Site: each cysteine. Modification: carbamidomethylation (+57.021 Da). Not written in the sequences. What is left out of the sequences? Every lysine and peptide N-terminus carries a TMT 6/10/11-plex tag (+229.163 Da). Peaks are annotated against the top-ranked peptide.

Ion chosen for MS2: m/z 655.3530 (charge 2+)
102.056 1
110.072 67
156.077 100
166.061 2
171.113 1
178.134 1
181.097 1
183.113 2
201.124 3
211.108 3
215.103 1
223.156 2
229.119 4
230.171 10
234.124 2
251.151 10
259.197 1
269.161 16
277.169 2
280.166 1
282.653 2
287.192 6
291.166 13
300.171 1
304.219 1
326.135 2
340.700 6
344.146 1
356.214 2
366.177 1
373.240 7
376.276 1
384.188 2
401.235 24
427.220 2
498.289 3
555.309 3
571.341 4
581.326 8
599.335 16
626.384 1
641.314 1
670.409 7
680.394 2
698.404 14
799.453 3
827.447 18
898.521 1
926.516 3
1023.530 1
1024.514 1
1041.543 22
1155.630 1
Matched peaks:
102.06 → Imm-E
110.07 → Imm-H
156.08 → y_1
183.11 → int TV-H2O
201.12 → int TV
211.11 → int VE-H2O
215.10 → int VD
229.12 → int VE
230.17 → whole tag
251.15 → y_2-H2O
259.20 → a_1
269.16 → y_2
287.19 → b_1
326.14 → int EVD-H2O
344.15 → int EVD
366.18 → y_3-H2O
373.24 → a_2
384.19 → y_3
401.24 → b_2
427.22 → int PTVE
498.29 → b_3
571.34 → a_4
581.33 → b_4-H2O
599.34 → b_4
641.31 → int PTVEVD
670.41 → a_5
680.39 → b_5-H2O
698.40 → b_5
799.45 → a_6
827.45 → b_6
898.52 → a_7
926.52 → b_7
1024.51 → b_8-NH3
1041.54 → b_8
Proposed peptide: GNPTVEVDLH (99%)
Elemental formula: C54[13C]4H93N14[15N]O19
Calculated mass: 1308.6877 Da
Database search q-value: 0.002
Protein: Beta-enolase (Eno3, P21550)
Location: 16-25
Measured neutral mass: 1308.691 Da
Peptide ends: one end was not made by the enzyme
Residues whose order the peaks leave open: none

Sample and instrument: The sample was obtained from Mus musculus. The digestion used trypsin. Setup: Q Exactive, HCD.